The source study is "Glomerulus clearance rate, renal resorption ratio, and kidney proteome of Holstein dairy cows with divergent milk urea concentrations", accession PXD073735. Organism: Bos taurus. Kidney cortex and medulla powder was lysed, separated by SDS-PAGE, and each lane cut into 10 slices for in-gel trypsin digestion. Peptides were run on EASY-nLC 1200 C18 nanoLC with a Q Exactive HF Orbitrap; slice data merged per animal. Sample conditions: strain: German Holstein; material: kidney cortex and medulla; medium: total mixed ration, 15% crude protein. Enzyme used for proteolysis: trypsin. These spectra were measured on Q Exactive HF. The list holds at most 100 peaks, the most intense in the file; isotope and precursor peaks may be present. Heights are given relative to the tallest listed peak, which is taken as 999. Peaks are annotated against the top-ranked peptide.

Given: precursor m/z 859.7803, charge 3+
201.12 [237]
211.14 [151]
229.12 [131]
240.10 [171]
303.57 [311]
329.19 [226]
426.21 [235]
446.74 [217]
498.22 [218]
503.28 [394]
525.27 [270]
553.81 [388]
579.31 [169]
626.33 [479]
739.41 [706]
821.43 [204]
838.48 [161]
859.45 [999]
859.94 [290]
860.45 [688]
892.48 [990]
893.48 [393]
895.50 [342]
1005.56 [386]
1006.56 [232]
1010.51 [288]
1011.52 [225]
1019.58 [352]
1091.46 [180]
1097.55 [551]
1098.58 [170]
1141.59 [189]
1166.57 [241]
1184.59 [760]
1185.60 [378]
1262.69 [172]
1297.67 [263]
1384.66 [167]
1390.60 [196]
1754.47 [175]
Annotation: 201.12 [internal-SL], 211.14 [b2], 329.19 [y3], 426.21 [y4], 498.22 [internal-PADVD], 525.27 [y5], 626.33 [y6], 739.41 [y7], 821.43 [b8], 838.48 [y8], 892.48 [b9], 895.50 [y9], 1005.56 [b10], 1006.56 [b10 isotope], 1010.51 [y10], 1097.55 [y11], 1166.57 [y12-H2O], 1184.59 [y12], 1185.60 [y12 isotope], 1297.67 [y13]
Candidate peptides:
1. IPADVDPLAITSSLSSDGVLTVN(-nh3)GPR (0.75)
Measured neutral mass: 2576.319 Da